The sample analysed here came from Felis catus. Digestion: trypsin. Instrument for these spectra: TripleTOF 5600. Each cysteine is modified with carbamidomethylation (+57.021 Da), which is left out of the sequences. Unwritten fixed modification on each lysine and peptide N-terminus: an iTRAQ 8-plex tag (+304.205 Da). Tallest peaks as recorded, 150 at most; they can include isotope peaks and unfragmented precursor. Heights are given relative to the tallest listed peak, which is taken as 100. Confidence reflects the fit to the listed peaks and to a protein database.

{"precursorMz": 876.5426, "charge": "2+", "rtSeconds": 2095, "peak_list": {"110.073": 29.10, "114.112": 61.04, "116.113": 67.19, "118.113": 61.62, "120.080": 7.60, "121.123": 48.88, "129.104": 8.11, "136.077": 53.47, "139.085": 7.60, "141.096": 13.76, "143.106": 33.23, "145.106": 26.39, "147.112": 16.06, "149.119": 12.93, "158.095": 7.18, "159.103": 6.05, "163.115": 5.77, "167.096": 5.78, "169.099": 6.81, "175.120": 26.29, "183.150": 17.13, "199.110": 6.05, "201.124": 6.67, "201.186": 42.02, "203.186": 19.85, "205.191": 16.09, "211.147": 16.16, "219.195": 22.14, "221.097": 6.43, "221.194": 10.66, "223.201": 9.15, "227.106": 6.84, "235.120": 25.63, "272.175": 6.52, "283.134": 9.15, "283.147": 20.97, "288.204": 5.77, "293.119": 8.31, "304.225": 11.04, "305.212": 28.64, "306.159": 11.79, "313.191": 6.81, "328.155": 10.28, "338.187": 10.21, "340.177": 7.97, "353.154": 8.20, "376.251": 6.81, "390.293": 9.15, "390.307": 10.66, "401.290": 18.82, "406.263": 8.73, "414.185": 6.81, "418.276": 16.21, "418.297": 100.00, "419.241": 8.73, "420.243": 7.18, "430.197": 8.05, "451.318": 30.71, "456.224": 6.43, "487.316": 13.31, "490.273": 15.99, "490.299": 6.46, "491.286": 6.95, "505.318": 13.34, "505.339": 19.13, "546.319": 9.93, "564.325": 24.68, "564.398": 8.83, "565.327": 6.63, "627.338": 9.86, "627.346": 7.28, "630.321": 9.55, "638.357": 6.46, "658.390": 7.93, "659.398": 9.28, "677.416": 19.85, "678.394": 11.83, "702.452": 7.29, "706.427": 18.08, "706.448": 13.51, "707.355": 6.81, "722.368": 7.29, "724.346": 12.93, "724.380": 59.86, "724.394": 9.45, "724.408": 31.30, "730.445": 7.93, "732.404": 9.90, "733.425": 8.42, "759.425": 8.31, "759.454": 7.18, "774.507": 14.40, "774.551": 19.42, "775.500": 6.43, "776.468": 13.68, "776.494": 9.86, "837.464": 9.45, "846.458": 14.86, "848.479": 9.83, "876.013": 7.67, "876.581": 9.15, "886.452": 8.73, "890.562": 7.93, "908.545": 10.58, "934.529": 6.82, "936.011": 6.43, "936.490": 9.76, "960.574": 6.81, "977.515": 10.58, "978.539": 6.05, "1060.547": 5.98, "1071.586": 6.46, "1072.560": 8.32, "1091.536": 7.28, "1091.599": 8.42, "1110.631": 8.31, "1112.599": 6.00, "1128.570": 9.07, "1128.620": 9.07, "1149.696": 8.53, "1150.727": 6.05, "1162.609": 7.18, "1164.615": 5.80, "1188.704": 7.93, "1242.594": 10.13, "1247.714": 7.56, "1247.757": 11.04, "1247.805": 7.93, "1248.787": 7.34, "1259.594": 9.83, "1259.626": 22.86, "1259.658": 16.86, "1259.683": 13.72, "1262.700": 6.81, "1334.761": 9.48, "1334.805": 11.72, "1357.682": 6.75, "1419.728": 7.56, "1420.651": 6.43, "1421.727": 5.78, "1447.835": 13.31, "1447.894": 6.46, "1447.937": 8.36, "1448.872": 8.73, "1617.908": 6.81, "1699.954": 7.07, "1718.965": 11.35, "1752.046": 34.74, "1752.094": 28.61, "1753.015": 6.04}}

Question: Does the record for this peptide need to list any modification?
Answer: None.

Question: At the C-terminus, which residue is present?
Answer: Residue: lysine (K).

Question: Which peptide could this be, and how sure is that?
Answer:
1. ISPGAFTPLLK	0.99

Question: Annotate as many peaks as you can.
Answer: 418.297 is b1; 116.113 is tag reporter; 118.113 is tag reporter; 114.112 is tag reporter; 121.123 is tag reporter; 451.318 is y1; 305.212 is cleaved tag; 1752.094 is parent; 774.551 is y4; 505.339 is b2; 487.316 is b2-H2O; 1334.805 is y10; 1247.757 is y9; 390.307 is a1; 659.398 is b4; 564.398 is y2; 730.445 is b5; 1188.704 is b9; 702.452 is a5; 1150.727 is y8